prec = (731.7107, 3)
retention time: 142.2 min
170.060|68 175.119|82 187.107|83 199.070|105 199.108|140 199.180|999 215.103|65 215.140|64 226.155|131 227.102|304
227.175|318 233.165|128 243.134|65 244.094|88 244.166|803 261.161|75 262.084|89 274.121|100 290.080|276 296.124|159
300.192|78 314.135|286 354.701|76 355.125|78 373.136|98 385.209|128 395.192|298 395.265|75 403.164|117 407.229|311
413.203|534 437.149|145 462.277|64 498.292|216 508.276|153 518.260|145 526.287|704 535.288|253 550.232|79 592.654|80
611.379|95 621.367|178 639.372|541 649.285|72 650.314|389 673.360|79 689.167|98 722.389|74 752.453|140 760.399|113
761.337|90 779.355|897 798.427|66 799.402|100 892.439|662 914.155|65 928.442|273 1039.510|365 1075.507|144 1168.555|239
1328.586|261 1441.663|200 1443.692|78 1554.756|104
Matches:
* LIPESVIIC[Carbamidomethyl]EFLEDQYPK (confidence 99%)
Modifications: carbamidomethylation on C9
Molecular formula: C101H157N21O31S
Monoisotopic mass: 2192.1075 Da
Backbone bonds with an ion: 12 of 17
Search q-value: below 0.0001
Organism: Nematostella vectensis
Measured neutral mass: 2192.110 Da
Assigned peaks:
- 244.166: y2 +PK
- 407.229: y3 +Y
- 535.288: y4 +Q
- 650.314: y5 +D
- 779.355: y6 +E
- 892.439: y7 +L
- 1039.510: y8 +F
- 1168.555: y9 +E
- 1328.586: y10 +C[Carbamidomethyl]
- 1441.663: y11 +I
- 1554.756: y12 +I
- 227.175: b2 +LI
- 639.372: b6
- 752.453: b7 +I
- 226.155: y2-18
- 518.260: y4-17
- 621.367: b6-18
- 199.180: a2
- 611.379: a6
- 187.107: internal SV
- 199.108: internal PE-28
- 215.140: internal LE-28
- 227.102: internal PE
- 233.165: internal FL-28
- 243.134: internal LE
- 244.094: internal DQ
- 261.161: internal FL
- 262.084: internal C[Carbamidomethyl]E-28
- 274.121: internal IC[Carbamidomethyl]
- 290.080: internal C[Carbamidomethyl]E
- 296.124: internal PES-18
- 300.192: internal SVI
- 314.135: internal PES
- 355.125: internal EDQ-18
- 373.136: internal EDQ
- 403.164: internal IC[Carbamidomethyl]E
- 413.203: internal PESV
- 437.149: internal C[Carbamidomethyl]EF
- 526.287: internal PESVI
- 550.232: internal IC[Carbamidomethyl]EF

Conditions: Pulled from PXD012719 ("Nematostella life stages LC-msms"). Origin (species): Nematostella vectensis. Protein cleavage by trypsin. Spectra were acquired by HCD fragmentation; the instrument was Q Exactive.